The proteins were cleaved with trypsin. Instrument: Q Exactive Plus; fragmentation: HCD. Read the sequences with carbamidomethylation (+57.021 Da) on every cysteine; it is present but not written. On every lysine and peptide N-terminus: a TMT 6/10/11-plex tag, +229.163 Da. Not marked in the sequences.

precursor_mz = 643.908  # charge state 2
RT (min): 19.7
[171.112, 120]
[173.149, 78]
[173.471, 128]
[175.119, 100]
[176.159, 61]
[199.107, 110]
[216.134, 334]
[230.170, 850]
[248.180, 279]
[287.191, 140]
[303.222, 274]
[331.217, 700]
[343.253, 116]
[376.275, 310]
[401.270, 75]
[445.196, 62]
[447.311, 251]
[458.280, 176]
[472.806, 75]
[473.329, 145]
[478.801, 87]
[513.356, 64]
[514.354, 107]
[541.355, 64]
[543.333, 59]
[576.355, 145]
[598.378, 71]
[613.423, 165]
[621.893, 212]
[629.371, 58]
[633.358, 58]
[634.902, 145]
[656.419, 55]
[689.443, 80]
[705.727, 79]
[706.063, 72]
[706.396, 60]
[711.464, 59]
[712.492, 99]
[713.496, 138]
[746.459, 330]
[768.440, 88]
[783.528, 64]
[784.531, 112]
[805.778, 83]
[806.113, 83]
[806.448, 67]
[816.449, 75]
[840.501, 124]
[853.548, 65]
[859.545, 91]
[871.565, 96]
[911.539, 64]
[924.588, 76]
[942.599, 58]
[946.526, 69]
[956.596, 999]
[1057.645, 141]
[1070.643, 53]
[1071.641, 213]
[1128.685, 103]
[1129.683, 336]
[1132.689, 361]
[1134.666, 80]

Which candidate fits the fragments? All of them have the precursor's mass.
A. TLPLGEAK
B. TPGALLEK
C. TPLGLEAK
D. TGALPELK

Result: C, TPLGLEAK. The number of matched b and y ions is 11 for A, 6 for B, 14 for C and 5 for D.

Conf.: 0.99
Peak labels: 956.596 y7, 230.170 tag ion, 331.217 b1, 746.459 y5, 376.275 y1, 303.222 a1, 447.311 y2, 634.902 prec-H2O^2+, 576.355 y3, 840.501 b6, 859.545 y6, 478.801 y7^2+, 689.443 y4, 598.378 b4, 911.539 b7, 513.356 a3, 541.355 b3, 711.464 b5